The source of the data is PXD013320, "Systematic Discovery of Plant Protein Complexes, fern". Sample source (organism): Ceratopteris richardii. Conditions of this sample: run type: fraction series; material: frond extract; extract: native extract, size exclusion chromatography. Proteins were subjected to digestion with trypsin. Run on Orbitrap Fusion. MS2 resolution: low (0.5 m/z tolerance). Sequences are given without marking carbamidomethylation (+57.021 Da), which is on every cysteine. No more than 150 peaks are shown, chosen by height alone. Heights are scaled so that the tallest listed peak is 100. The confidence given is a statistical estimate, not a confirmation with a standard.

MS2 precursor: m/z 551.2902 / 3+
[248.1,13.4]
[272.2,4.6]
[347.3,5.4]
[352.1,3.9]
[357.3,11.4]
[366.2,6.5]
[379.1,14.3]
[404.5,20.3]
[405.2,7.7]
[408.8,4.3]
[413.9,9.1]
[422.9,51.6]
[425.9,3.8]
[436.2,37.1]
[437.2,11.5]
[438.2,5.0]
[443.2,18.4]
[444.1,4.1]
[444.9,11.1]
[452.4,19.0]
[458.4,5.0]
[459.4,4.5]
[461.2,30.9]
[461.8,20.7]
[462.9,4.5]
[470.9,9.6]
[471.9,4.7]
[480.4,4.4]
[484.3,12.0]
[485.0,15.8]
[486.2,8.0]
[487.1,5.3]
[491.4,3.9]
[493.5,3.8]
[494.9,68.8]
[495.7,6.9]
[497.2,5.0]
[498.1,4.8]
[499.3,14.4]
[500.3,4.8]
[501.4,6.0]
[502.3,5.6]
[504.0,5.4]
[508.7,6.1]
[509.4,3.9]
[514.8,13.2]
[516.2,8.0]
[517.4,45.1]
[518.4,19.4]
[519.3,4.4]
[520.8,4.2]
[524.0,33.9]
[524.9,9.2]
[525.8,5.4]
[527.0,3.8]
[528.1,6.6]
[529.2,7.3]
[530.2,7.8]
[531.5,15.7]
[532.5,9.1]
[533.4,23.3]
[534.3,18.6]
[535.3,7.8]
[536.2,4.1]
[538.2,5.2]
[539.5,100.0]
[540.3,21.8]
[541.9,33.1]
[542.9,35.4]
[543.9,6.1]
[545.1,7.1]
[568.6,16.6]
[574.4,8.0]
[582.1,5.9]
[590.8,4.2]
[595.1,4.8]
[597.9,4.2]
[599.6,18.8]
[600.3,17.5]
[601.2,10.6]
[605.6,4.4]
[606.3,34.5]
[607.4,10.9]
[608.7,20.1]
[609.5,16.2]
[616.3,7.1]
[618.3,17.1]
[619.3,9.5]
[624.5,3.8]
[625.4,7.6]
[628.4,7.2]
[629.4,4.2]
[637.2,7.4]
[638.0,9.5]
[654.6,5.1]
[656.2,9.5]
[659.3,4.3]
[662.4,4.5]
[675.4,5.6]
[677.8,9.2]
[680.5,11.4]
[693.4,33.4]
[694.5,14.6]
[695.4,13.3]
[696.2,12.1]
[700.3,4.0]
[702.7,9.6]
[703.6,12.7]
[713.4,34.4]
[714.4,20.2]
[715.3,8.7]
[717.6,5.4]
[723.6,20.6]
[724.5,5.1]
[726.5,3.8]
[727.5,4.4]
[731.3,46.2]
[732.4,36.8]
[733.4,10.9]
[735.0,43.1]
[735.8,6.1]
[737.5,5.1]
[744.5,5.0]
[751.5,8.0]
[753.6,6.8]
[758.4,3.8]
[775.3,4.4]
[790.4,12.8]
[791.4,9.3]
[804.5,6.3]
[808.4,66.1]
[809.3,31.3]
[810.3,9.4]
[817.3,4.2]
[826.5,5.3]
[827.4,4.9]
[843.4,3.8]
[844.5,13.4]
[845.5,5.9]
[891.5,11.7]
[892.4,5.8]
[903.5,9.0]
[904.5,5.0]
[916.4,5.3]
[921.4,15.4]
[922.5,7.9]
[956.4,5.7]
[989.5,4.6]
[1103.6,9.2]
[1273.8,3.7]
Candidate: STNTLTIIDSGIGMTK
P(correct): 99%
Calculated monoisotopic mass: 1650.8498 Da; Cleavages seen: 10 of 15; Neutral mass: 1650.849 Da; Stretches of unproven order: S1-L5, T15-K16
Interpreted peaks:
ion	m/z
y2	248.1
y3	379.1
b8-H2O++	413.9
b8++	422.9
y4	436.2
y4 isotope	437.2
y9++	461.2
b5-H2O	499.3
b10-H2O++	514.8
b5 or y10++	517.4
b10++	524.0
y11++	568.6
y6	606.3
y6 isotope	607.4
b6	618.3
y7	693.4
y7 isotope	694.5
b14++	702.7
b7-H2O	713.4
b7-H2O isotope	714.4
b7	731.3
y8	808.4
y8 isotope	809.3
b8	844.5
b8 isotope	845.5
y9	921.4
y9 isotope	922.5
b11	1103.6
b13	1273.8